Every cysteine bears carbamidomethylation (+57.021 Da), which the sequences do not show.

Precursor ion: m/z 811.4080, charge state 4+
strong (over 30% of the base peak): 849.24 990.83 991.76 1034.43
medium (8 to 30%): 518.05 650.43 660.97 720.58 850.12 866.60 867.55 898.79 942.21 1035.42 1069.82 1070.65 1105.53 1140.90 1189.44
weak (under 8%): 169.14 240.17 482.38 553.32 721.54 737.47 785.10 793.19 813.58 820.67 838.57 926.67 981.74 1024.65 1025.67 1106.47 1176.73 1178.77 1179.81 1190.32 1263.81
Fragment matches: [(720.58, "y14 2+"), (785.10, "y15 2+ +E"), (820.67, "y16 2+ +A"), (849.24, "y17 2+ +G"), (898.79, "y18 2+ +V"), (942.21, "y19 2+ +S"), (990.83, "y20 2+ +P"), (660.97, "y20 3+"), (1069.82, "y22 2+ +AS"), (1140.90, "y24 2+ +AA"), (1189.44, "y25 2+ +P"), (650.43, "b6"), (737.47, "b7 +S"), (866.60, "b8 +E"), (482.38, "b9 2+ +P"), (518.05, "b10 2+ +A"), (1105.53, "b11 +A"), (553.32, "b11 2+"), (1034.43, "b10 or y21 2+"), (867.55, "b8 iso1"), (1106.47, "b11 iso1")]
Proposed sequence: ERPAPVSEPAAASPSVGAEASSTTFSASPATRR (0.99)
PTMs: none; Chemical formula: C136H220N42O50; Calculated monoisotopic mass: 3241.5963 Da; Share of listed intensity explained: 70%; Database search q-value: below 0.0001; Source protein: Dihydrolipoamide acetyltransferase component of pyruvate dehydrogenase complex (TGME49_319920, A0A125YJJ9); Measured neutral mass: 3241.603 Da

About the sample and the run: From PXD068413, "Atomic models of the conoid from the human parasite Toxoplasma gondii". Source organism: Toxoplasma gondii. Proteolysis: trypsin. The mass spectrometer was Orbitrap Eclipse. Fragment m/z values are accurate only to about 0.5.